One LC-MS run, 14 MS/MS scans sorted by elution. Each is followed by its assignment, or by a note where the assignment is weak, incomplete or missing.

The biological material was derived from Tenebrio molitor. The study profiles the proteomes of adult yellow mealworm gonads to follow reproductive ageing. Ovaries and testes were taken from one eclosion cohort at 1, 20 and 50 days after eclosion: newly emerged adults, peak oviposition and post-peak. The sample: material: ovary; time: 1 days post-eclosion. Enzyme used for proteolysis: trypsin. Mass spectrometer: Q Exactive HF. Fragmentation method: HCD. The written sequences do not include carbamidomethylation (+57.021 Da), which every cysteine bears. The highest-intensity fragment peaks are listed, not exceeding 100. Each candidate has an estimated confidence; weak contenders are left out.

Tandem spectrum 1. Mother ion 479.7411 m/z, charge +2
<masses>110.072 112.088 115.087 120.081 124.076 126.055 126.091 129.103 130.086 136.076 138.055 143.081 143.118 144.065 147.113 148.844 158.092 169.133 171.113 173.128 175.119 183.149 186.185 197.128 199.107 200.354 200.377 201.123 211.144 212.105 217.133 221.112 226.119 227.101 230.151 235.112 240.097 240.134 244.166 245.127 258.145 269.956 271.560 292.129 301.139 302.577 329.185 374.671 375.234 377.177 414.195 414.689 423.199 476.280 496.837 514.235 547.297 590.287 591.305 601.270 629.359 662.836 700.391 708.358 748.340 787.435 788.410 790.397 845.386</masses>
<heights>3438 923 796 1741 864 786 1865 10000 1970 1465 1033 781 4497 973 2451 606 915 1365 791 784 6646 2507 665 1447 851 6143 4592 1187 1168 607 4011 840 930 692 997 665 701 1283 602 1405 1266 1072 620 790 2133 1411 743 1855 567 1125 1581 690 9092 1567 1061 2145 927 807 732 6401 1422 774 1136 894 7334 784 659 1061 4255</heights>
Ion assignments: y1+ +R = 175.119, y3+ +SD = 377.177, y4+ +H = 514.235, y5+ +S = 601.270, y5++ = 301.139, y6+ +F = 748.340, y6++ = 374.671, y7+ +P = 845.386, y7++ = 423.199, b2+ +IP = 211.144, y1-NH3+ = 158.092, y5-H2O++ = 292.129, y7-H2O++ = 414.195, y7-NH3++ = 414.689, a2+ = 183.149, int PF-CO = 217.133, int PF = 245.127, Imm-H = 110.072, Imm-R-NH3 = 112.088, Imm-F = 120.081
Candidate sequences:
1) IPFSHSDR [0.95]
Calculated mass: 957.4668 Da
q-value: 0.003

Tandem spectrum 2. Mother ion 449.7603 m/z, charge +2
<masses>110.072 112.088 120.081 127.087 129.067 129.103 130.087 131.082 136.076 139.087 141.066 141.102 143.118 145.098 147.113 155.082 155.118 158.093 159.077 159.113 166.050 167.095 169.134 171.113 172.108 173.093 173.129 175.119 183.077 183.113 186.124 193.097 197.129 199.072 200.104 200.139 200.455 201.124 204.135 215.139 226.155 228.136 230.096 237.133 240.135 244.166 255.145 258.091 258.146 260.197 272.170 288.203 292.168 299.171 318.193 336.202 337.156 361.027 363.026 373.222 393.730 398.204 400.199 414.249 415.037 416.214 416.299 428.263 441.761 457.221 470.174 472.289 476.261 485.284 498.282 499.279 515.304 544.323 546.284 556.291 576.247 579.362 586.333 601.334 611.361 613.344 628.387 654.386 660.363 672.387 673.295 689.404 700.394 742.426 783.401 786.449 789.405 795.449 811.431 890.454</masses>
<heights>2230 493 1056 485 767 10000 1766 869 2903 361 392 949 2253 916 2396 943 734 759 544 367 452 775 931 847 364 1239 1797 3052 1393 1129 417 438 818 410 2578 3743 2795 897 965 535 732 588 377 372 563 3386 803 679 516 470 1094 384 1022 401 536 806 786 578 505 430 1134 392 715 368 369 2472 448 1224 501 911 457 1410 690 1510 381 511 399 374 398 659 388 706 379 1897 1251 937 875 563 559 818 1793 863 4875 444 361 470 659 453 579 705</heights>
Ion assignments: none made
Candidate sequences: unassigned

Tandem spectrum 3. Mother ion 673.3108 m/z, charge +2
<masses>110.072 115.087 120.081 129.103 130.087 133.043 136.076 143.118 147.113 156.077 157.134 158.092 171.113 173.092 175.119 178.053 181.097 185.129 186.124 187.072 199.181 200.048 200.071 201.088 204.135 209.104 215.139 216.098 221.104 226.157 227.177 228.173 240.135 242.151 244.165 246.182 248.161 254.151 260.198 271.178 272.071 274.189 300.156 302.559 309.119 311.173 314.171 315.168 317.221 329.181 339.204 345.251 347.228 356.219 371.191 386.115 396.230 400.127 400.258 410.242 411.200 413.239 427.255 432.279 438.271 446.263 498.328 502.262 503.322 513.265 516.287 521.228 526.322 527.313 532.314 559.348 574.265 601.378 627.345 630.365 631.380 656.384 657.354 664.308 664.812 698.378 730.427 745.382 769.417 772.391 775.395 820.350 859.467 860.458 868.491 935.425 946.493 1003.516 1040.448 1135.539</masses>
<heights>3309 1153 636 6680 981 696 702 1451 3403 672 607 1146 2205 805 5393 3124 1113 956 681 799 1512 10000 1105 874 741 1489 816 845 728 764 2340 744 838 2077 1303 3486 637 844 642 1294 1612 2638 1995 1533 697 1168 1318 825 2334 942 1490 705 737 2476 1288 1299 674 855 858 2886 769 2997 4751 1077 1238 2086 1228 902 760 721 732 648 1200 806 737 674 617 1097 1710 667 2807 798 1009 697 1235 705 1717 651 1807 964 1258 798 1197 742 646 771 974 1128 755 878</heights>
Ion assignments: y1+ +R = 175.119, y5+ = 601.378, y6+ +E = 730.427, y7+ +E = 859.467, y8+ +S = 946.493, y9+ +G = 1003.516, y9++ = 502.262, b2+ +[Gln->pyro-Glu]-QC = 272.071, b4+ +AG = 400.127, y1-NH3+ = 158.092, p-H2O++ = 664.308, Imm-C(cam) = 133.043
Candidate sequences:
1) [Gln->pyro-Glu]-QCAGSEEAVQKR [0.90]
Calculated mass: 1344.6092 Da
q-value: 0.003

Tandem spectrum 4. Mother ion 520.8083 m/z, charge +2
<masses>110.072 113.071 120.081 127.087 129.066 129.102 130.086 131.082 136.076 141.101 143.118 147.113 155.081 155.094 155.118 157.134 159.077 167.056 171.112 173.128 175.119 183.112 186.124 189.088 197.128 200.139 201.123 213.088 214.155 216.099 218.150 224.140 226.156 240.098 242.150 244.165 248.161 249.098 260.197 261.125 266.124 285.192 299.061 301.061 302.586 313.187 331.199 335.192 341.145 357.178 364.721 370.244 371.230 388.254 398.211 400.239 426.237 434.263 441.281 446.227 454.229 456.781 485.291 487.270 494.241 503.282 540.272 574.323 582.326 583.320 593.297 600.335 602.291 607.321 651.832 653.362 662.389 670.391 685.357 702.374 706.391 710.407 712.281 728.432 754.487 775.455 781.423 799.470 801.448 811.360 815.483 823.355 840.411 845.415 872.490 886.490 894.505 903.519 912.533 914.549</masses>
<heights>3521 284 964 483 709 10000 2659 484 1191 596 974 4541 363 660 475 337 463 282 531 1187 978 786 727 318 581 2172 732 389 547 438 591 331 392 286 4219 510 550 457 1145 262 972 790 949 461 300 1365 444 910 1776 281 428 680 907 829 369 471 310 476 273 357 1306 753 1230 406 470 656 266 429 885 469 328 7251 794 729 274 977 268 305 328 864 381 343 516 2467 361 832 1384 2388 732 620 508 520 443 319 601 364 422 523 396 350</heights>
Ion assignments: y1+ +K = 147.113, y2+ +I = 260.197, y3+ +Q = 388.254, b2+ +SL = 201.123, b4+ +QP = 426.237, b6+ +NI = 653.362, b7+ +Q = 781.423, b8+ +I = 894.505, y1-H2O+ = 129.102, y1-NH3+ = 130.086, y3-H2O+ = 370.244, y3-NH3+ = 371.230, b2-H2O+ = 183.112, a2+ = 173.128
Candidate sequences:
1) SLQPNIQIK [0.75]

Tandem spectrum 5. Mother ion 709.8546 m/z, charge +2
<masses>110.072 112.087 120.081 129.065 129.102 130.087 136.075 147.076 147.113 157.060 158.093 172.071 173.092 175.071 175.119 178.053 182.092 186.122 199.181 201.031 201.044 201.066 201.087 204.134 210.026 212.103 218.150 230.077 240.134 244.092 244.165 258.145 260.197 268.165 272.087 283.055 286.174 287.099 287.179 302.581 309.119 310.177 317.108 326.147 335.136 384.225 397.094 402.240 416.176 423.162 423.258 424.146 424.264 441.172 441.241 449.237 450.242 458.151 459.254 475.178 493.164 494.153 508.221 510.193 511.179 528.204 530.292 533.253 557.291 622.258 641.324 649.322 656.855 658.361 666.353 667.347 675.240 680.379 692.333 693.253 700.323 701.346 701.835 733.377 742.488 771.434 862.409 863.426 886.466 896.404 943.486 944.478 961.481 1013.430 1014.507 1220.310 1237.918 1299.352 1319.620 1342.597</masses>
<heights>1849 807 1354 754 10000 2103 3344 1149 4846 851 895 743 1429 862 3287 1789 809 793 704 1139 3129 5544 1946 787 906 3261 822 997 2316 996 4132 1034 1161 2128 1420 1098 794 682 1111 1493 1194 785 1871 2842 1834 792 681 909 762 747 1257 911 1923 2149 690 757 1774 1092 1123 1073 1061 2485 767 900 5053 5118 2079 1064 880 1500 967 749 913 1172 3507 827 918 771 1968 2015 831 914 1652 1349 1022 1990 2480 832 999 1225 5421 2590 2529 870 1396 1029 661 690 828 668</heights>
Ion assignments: y1+ +K = 147.113, y2+ +A = 218.150, y5+ +ADE = 533.253, y7+ +TV = 733.377, y8+ +E = 862.409, y9+ +V = 961.481, b2+ +AE = 201.087, b5+ +EKV = 557.291, b8+ +ETV = 886.466, y1-H2O+ = 129.102, y1-NH3+ = 130.087, y9-H2O+ = 943.486, a2+ = 173.092, p-NH3++ = 701.346
Candidate sequences:
1) AEEKVETVADEAK [0.85]
Calculated mass: 1417.6937 Da
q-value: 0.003
Further peaks fit a co-eluting peptide: SSDNAGDLQAGGTPK/2 at m/z 709.33, with b2+ = 175.071, y2+ = 244.165, y5+ = 459.254, b5+ = 475.178, y6+ = 530.292, y8+ = 771.434

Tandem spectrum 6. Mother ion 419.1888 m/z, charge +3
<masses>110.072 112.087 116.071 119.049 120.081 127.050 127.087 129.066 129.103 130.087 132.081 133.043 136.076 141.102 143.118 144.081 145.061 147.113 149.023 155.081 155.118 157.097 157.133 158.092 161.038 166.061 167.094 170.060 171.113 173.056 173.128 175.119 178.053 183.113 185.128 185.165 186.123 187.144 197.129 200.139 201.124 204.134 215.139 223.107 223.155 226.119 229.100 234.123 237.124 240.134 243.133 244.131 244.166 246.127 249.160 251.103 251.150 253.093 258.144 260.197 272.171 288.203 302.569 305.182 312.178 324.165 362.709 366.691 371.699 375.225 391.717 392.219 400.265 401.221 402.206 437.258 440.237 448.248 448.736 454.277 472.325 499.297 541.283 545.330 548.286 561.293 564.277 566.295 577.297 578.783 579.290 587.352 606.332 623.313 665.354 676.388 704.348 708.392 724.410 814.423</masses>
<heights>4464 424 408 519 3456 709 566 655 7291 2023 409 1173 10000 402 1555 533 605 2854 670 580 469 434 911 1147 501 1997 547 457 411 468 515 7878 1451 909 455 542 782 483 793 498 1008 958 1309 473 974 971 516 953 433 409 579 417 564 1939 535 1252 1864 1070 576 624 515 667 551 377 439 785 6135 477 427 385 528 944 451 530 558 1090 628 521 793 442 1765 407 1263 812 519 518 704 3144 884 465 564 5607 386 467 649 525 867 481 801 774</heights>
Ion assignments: y1+ +R = 175.119, y2+ +H = 312.178, y3+ +Q = 440.237, y4+ +T = 541.283, y5+ +Y = 704.348, y1-NH3+ = 158.092, a1+ = 133.043, a2+ = 246.127, Imm-H = 110.072, Imm-R-NH3 = 112.087, Imm-Y = 136.076
Candidate sequences:
1) CIDYYTQHR [0.70]

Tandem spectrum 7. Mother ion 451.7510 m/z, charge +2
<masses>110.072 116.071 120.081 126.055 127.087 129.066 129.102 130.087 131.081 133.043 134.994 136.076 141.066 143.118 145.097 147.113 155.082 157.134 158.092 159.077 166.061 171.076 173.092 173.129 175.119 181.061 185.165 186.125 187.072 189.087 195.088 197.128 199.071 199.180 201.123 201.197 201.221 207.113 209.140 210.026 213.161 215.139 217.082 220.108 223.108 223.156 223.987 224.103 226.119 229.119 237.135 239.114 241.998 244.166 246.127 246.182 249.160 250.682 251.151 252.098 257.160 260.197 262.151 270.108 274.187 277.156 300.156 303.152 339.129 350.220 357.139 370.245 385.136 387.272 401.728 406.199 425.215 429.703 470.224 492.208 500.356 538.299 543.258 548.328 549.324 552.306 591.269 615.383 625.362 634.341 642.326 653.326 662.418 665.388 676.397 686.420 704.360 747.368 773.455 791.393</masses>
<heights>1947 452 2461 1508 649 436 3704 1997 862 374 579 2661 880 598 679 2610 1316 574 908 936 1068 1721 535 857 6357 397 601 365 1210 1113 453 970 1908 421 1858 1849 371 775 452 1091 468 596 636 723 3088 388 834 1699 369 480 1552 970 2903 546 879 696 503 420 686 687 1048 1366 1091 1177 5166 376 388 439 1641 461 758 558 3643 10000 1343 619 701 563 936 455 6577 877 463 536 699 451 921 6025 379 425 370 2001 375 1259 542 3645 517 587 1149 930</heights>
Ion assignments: y1+ +R = 175.119, y2+ +V = 274.187, y3+ +I = 387.272, y4+ +I = 500.356, y4++ = 250.682, y5+ +D = 615.383, y6+ +A = 686.420, y7+ +S = 773.455, b2+ +ES = 217.082, y1-NH3+ = 158.092, y2-NH3+ = 257.160, y3-NH3+ = 370.245, b2-H2O+ = 199.071, b3-H2O+ = 270.108, b4-H2O+ = 385.136, a2+ = 189.087, int ADI = 300.156
Candidate sequences:
1) ESADIIVR [0.99]
Calculated mass: 901.4869 Da
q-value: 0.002

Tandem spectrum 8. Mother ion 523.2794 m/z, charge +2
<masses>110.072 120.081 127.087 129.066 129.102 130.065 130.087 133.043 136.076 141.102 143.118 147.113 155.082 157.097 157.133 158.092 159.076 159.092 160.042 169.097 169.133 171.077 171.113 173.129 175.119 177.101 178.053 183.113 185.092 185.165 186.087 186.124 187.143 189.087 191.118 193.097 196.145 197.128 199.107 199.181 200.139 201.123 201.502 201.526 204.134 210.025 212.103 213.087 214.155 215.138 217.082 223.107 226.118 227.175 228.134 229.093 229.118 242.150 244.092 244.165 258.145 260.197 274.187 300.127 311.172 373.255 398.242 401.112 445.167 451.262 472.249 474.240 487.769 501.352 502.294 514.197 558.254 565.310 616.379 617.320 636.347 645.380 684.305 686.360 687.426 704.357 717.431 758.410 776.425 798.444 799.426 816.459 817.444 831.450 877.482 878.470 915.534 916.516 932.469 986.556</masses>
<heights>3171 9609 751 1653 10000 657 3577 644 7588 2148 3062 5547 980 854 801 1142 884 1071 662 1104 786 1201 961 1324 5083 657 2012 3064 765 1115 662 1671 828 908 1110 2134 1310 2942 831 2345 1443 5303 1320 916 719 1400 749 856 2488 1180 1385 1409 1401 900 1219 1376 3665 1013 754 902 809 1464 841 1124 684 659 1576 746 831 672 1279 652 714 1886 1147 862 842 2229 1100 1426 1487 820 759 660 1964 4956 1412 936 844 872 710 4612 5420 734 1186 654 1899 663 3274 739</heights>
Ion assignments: y1+ +K = 147.113, y2+ +L = 260.197, y4+ +NQ = 502.294, y5+ +D = 617.320, y6+ +S = 704.357, y7+ +L = 817.444, y8+ +D = 932.469, b2+ +LD = 229.118, y1-H2O+ = 129.102, y1-NH3+ = 130.087, y7-H2O+ = 799.426, a2+ = 201.123, int SDNQ = 445.167
Candidate sequences:
1) LDLSDNQLK [0.99]
Calculated mass: 1044.5451 Da
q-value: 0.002
Further peaks fit a co-eluting peptide: QIINNAVEADKVVR/3 at m/z 523.63, with y1+ = 175.119, b2+ = 242.150, y2+ = 274.187, y3+ = 373.255, y4+ = 501.352, y5+ = 616.379, y7+ = 816.459, y9+ = 986.556

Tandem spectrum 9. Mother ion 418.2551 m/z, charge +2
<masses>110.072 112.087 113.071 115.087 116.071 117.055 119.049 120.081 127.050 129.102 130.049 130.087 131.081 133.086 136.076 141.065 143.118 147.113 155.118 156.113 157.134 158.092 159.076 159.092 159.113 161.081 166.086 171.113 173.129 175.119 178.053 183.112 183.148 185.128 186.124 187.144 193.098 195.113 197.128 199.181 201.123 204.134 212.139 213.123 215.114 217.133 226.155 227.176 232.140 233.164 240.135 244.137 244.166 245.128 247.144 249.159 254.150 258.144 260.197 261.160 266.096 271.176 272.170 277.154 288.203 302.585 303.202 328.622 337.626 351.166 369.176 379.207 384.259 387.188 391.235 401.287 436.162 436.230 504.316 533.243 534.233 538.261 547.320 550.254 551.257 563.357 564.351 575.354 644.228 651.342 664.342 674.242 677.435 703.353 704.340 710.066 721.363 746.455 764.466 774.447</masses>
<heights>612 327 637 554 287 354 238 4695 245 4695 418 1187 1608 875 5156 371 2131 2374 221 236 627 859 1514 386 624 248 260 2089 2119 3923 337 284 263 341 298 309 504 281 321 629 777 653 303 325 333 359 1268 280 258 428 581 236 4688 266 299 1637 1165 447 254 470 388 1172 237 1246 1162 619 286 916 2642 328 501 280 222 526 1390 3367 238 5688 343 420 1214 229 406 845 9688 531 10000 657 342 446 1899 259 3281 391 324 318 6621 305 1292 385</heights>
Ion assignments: y1+ +R = 175.119, y2+ +L = 288.203, y3+ +I = 401.287, y4+ +Y = 564.351, y5+ +I = 677.435, y6+ +S = 764.466, b2+ +AS = 159.076, y1-NH3+ = 158.092, y2-NH3+ = 271.176, y3-NH3+ = 384.259, y4-NH3+ = 547.320, y6-H2O+ = 746.455, b2-H2O+ = 141.065, b3-H2O+ = 254.150, a2+ = 131.081, a3+ = 244.166, Imm-R-NH3 = 112.087, Imm-Y = 136.076
Candidate sequences:
1) ASIYILR [0.98]
Calculated mass: 834.4963 Da
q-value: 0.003
Further peaks fit a co-eluting peptide: KEEYEALFPK/3 at m/z 418.55, with y1+ = 147.113, b2+ = 258.144, b3+ = 387.188, y3+ = 391.235, y4+ = 504.316, b4+ = 550.254, y5+ = 575.354

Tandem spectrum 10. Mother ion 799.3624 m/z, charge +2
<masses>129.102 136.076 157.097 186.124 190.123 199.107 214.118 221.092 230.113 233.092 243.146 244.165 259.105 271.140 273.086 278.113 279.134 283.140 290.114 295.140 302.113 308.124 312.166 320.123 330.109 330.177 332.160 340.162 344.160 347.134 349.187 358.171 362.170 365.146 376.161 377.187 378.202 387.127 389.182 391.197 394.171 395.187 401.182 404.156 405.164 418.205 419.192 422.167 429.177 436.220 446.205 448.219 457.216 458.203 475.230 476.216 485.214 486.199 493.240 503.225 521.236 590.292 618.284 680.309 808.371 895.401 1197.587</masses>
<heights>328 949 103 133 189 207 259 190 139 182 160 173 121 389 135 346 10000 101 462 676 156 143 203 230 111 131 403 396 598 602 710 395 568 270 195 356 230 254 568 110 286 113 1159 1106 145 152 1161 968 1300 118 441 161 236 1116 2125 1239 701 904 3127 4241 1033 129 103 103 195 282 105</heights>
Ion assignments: none made
Candidate sequences: not identified

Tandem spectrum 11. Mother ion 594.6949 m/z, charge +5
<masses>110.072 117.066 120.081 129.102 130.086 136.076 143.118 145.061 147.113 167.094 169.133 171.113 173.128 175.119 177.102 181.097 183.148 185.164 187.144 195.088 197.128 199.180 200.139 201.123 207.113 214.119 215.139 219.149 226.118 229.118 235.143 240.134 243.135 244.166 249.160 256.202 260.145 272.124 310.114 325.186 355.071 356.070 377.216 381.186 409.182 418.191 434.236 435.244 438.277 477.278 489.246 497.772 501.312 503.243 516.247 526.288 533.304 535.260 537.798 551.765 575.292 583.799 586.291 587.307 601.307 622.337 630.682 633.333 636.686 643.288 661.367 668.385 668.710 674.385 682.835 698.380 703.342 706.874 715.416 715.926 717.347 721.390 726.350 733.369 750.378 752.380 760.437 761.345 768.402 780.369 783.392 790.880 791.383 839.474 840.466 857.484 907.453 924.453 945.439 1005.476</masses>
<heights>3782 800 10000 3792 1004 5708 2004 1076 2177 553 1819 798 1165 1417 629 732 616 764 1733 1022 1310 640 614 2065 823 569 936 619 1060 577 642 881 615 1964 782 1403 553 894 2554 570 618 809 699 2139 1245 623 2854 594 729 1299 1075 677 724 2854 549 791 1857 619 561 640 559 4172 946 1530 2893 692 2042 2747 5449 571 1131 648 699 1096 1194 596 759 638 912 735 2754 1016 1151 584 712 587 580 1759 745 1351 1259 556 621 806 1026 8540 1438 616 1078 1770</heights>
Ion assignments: none made
Candidate sequences: not identified

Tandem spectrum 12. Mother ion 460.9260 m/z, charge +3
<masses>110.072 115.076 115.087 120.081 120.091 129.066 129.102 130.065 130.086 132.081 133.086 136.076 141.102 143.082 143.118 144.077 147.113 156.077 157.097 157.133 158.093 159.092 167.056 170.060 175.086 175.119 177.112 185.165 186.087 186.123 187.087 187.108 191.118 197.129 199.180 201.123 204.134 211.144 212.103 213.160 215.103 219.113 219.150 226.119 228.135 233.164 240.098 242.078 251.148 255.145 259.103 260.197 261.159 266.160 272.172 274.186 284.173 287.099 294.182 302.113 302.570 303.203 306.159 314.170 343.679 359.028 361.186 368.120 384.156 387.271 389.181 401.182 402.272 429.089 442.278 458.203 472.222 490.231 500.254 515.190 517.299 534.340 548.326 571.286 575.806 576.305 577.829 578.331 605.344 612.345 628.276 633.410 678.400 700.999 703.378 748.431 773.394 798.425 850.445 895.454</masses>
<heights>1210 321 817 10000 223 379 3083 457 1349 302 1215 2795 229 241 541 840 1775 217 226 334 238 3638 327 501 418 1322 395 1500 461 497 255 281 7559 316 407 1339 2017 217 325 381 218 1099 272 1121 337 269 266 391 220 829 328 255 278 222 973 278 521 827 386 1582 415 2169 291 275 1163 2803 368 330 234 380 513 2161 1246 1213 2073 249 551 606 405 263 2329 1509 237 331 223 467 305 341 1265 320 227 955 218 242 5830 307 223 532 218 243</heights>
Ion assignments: y1+ +K = 147.113, y2+ +H = 284.173, y5+ +NTL = 612.345, y6+ +W = 798.425, b2+ +LV = 213.160, y1-H2O+ = 129.102, y1-NH3+ = 130.086, y2-H2O+ = 266.160, y9-H2O++ = 575.806, a2+ = 185.165, Imm-H = 110.072, Imm-W = 159.092
Candidate sequences:
1) LVQEIWNTLHK [0.50]
Further peaks fit a co-eluting peptide: AFWDVVGK/2 at m/z 461.25, with y2+ = 204.134, b2+ = 219.113, y3+ = 303.203, y4+ = 402.272, y5+ = 517.299, y6+ = 703.378, y7+ = 850.445

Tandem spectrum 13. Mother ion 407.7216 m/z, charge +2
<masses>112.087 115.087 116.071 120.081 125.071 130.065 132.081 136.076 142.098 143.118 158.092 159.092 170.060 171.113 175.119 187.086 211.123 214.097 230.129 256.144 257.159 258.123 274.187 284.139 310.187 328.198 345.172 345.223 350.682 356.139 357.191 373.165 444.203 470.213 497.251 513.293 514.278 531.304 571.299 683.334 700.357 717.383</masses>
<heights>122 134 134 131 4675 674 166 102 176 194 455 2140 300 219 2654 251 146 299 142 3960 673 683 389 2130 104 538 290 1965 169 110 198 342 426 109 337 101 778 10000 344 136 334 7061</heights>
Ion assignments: none made
Candidate sequences: no peptide assigned

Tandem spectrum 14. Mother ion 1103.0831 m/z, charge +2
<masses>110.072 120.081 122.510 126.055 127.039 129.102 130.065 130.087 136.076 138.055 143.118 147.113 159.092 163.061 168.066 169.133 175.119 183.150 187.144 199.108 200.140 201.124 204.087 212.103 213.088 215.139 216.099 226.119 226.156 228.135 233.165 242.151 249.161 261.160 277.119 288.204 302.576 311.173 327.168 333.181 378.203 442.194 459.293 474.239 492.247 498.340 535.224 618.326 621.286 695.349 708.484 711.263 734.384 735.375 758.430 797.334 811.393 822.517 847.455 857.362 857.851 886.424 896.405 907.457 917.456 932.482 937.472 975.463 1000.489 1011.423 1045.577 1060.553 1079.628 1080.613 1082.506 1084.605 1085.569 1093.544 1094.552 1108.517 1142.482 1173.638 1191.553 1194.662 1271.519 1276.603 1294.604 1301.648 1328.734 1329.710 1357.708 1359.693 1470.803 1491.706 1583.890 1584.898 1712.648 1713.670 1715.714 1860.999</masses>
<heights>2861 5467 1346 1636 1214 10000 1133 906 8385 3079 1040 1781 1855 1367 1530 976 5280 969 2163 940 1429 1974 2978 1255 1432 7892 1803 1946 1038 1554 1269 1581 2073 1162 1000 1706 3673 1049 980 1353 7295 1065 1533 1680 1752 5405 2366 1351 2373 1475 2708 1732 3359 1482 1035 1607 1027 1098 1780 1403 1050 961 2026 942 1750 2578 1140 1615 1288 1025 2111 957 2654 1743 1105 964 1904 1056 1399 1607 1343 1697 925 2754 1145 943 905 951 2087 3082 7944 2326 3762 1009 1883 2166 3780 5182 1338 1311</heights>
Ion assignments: none made
Candidate sequences: none found